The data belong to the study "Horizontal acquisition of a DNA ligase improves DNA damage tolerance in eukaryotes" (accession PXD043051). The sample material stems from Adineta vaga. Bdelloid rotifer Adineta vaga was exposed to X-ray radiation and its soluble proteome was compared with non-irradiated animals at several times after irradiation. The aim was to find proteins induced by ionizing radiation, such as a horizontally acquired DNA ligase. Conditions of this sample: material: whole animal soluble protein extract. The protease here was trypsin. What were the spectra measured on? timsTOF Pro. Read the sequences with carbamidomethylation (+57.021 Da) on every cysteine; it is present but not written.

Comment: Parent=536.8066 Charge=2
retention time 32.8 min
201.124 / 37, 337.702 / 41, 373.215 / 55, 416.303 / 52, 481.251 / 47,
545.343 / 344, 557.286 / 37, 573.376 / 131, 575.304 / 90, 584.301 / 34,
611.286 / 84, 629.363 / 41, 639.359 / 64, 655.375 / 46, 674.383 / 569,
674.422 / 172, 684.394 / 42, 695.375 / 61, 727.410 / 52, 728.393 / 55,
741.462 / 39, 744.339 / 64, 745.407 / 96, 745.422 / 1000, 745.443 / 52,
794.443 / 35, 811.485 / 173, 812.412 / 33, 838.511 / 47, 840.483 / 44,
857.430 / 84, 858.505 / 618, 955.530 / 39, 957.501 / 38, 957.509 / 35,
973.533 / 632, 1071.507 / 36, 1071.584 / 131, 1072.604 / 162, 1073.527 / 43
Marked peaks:
y6++ 373.22
y3+ 416.30
y4+ 545.34
y5+ 674.38
y6-H2O+ 727.41
y6-NH3+ 728.39
y6+ 745.42
y7+ 858.51
y8-H2O+ 955.53
y8+ 973.53
precursor+ 1072.60
Interpretation: VDLAEELKR
Certainty: 0.99
PTMs: none
Molecular formula: C46H81N13O16
Cleavages seen: 6 of 8
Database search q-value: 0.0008
Precursor neutral mass: 1071.599 Da
Stretches of unproven order: L7-R9